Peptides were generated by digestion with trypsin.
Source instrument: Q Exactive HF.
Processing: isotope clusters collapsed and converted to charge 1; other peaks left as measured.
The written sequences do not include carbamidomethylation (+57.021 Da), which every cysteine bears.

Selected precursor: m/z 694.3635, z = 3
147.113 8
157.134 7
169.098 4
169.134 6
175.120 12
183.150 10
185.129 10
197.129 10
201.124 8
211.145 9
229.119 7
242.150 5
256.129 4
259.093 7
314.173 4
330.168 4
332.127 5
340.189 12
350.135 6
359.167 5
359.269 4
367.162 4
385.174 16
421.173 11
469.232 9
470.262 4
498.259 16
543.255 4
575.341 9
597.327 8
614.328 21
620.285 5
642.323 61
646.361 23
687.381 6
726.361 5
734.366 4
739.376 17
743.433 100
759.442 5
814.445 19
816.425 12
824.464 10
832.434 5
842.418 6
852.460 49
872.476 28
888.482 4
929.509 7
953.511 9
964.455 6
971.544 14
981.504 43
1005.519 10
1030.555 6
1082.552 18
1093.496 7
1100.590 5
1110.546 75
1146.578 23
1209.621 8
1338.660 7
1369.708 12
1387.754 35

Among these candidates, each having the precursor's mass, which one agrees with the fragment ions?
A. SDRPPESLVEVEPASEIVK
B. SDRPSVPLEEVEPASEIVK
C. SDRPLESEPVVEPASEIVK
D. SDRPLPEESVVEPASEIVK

Best fit: B
A count of matched b and y ions gives 13 for A, 16 for B, 10 for C and 10 for D.

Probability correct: 99%
Identified fragments: 147.113: y1; 169.098: PA internal; 169.134: VP-CO internal; 183.150: PL-CO internal; 197.129: VP internal; 201.124: EV-CO internal; 211.145: PL internal; 229.119: EV internal; 256.129: PAS internal; 259.093: EE internal; 330.168: SEI internal; 340.189: PLE internal; 359.167: b3; 359.269: y3; 385.174: EPAS internal; 469.232: PLEE internal; 498.259: PASEI internal; 543.255: b5; 575.341: y5; 597.327: PASEIV internal; 614.328: a6; 642.323: b6; 739.376: b7; 743.433: y7; 824.464: a8; 852.460: b8; 872.476: y8; 953.511: a9; 971.544: y9; 981.504: b9; 1082.552: a10; 1100.590: y10; 1110.546: b10; 1209.621: b11; 1338.660: b12